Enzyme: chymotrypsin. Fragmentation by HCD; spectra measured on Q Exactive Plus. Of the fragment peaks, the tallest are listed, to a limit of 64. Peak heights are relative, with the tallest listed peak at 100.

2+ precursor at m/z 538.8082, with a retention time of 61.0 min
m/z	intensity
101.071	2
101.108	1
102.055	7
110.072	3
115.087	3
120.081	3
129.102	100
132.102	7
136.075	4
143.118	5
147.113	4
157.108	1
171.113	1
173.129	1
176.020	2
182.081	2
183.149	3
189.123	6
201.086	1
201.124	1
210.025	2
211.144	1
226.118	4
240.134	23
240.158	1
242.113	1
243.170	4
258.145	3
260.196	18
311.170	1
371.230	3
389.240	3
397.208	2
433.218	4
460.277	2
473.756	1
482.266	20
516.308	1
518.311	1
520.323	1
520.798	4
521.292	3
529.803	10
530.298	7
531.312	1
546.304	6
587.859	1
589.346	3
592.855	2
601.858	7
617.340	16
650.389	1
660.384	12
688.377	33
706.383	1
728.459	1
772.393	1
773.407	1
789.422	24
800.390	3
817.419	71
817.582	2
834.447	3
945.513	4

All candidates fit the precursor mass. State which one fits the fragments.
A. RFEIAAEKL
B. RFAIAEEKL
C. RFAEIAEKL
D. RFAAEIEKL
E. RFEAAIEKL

The answer is A. How many b and y ions match? 11 for A, 6 for B, 8 for C, 6 for D and 7 for E.

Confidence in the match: 99%
Ion assignments: 132.102 = y1; 260.196 = y2; 389.240 = y3; 460.277 = y4; 531.312 = y5; 433.218 = b3; 546.304 = b4; 617.340 = b5; 688.377 = b6; 817.419 = b7; 945.513 = b8; 243.170 = y2-17; 371.230 = y3-18; 800.390 = b7-17; 518.311 = a4; 589.346 = a5; 660.384 = a6; 789.422 = a7; 529.803 = parent-18^2; 530.298 = parent-17^2; 201.086 = internal AE; 240.134 = internal EK-18; 258.145 = internal EK; 101.108 = imm. K; 102.055 = imm. E; 120.081 = imm. F